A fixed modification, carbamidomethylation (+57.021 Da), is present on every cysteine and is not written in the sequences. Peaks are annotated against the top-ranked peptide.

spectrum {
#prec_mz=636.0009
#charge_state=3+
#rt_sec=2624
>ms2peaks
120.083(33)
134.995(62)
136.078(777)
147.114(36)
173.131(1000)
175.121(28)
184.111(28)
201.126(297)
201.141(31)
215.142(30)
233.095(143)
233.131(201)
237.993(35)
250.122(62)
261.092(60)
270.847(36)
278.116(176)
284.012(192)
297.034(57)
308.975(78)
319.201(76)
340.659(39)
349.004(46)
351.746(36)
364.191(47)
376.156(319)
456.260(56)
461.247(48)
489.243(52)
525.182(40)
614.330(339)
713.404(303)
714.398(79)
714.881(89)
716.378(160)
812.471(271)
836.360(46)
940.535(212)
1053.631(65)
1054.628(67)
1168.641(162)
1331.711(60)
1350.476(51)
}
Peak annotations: 147.114 (y1+ +K) | 319.201 (y3+ +TA) | 456.260 (y4+ +H) | 614.330 (y6+ +SA) | 713.404 (y7+ +V) | 812.471 (y8+ +V) | 940.535 (y9+ +Q) | 1053.631 (y10+ +L) | 1168.641 (y11+ +D) | 1331.711 (y12+ +Y) | 714.881 (y13++ +P) | 201.126 (b2+ +SL) | 364.191 (b3+ +Y) | 836.360 (b7-NH3+) | 173.131 (a2+) | 250.122 (int. YN-CO) | 278.116 (int. YN) | 376.156 (int. PYD) | 489.243 (int. PYDL) | 136.078 (immonium Y) | 1054.628 (y10+ M+1)
Candidate peptides:
* SLYNPYDLQVVSAHTAK - very high, 99%
Modified residues: none | Monoisotopic mass: 1904.9632 Da | Intensity explained: 75% | Bond coverage: 13 of 16 | Source protein: Dynein axonemal heavy chain 14 (DNAH14, Q0VDD8) | Residues: 313-329 | Protein's organism: Homo sapiens | Neutral mass: 1904.981 Da | Residues whose order the peaks leave open: S1-L2, S12-A13, T15-A16

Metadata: Species sampled: Homo sapiens. Proteins were proteolysed with trypsin. The fragments were produced by HCD.